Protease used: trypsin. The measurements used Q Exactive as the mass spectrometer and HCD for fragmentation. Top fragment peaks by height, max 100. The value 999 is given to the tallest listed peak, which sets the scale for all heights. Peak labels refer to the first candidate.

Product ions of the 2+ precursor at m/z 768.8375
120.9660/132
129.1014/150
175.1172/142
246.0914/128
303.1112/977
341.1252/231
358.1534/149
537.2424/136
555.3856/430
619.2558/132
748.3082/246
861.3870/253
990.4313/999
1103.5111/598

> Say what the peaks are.
175.1172 [y1 +R] | 619.2558 [y5] | 748.3082 [y6 +E] | 861.3870 [y7 +L] | 990.4313 [y8 +E] | 1103.5111 [y9 +I] | 246.0914 [b2 +MN] | 303.1112 [b3 +G]

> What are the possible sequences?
{"MNGMIELEEGEER": "99%"}

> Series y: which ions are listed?
y1, y5, y6, y7, y8 and y9.